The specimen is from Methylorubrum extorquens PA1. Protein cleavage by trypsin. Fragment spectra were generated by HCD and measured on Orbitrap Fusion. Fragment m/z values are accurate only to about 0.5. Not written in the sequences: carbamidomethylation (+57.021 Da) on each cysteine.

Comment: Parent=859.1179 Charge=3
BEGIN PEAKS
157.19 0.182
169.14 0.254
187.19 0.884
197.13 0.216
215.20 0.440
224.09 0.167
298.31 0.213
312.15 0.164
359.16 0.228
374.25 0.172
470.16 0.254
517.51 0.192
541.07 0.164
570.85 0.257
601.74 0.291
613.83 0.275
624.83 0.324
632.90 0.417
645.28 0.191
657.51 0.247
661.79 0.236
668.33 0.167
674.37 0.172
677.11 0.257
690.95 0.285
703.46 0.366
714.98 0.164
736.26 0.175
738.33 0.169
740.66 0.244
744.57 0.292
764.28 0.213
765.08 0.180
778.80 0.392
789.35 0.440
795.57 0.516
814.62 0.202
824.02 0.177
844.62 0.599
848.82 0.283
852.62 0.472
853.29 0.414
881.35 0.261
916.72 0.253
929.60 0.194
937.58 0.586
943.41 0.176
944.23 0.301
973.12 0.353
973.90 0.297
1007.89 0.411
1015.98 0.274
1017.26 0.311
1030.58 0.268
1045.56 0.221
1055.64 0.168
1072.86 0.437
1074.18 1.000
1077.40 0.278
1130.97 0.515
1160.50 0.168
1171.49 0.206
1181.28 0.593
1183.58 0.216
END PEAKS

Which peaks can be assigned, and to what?
| m/z | ion |
|---|---|
| 359.16 | y3 +IAR |
| 517.51 | y5 +GT |
| 744.57 | y7 +NL |
| 943.41 | y9 +AQ |
| 1171.49 | y11 +DL |
| 714.98 | y13++ +KE |
| 824.02 | y15++ +MS |
| 937.58 | y18++ +GIG |
| 973.12 | y19++ +A |
| 1074.18 | y21++ +SD |
| 1130.97 | y22++ +I |
| 1181.28 | y23++ +T |
| 215.20 | b2 +TL |
| 929.60 | b10 |
| 916.72 | b18++ |
| 157.19 | y1-H2O |
| 197.13 | b2-H2O |
| 187.19 | a2 |
| 674.37 | a7 |
| 852.62 | y16++ or b17++ |
| 853.29 | p-H2O+++ |

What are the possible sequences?
* TLTISDAGIGMSKEDLAQNLGTIAR [99%]